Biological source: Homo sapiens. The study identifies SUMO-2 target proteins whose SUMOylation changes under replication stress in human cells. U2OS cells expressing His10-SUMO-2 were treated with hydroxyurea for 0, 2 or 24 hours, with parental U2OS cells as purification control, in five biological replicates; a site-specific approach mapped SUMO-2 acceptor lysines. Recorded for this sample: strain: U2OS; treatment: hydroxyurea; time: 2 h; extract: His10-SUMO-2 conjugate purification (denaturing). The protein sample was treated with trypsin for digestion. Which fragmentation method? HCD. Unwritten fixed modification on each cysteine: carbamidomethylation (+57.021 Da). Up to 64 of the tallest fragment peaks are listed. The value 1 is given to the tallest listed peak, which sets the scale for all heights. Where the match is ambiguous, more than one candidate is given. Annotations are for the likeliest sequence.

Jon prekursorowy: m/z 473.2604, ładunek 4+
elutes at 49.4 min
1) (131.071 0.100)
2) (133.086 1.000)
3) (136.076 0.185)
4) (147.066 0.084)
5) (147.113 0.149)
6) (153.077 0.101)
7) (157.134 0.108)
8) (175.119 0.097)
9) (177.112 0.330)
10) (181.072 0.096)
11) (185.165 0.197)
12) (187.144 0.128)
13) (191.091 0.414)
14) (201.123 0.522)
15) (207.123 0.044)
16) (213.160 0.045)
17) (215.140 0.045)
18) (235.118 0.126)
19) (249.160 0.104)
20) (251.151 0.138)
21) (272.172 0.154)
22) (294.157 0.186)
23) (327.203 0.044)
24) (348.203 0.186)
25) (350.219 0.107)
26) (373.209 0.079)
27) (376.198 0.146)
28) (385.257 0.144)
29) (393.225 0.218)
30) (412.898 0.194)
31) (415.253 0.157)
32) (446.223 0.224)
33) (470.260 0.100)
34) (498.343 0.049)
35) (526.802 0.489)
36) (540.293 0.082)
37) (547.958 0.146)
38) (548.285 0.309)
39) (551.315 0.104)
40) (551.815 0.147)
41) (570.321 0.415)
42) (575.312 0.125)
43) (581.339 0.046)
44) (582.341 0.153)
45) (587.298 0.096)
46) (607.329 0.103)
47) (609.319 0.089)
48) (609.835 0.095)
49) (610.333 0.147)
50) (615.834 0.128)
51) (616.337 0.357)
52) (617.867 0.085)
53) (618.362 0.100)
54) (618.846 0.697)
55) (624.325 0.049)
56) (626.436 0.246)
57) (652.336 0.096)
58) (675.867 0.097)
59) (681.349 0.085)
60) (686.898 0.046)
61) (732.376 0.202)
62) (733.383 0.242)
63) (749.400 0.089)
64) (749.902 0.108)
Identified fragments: {"153.077": "a1", "175.119": "y1", "181.072": "b1", "272.172": "y2", "294.157": "b2", "376.198": "b6++", "385.257": "y3", "393.225": "b3", "412.898": "y11+++", "498.343": "y4", "526.802": "y9++", "540.293": "b4", "570.321": "y10++", "609.835": "y11-H2O++", "610.333": "y11-NH3++", "618.846": "y11++", "675.867": "y12++", "733.383": "b6-H2O", "749.400": "y13++", "749.902": "y13++ isotope"}
Top candidate: [Carbamyl]-HLVFNPSHRSSSILPR (confidence 0.99)
Molecular formula: C83H132N28O23; Calculated mass: 1889.0020 Da; Error: +5.5 ppm; Backbone bonds with an ion: 11 of 15; Protein's organism: Homo sapiens; Order taken from the database: H8-S12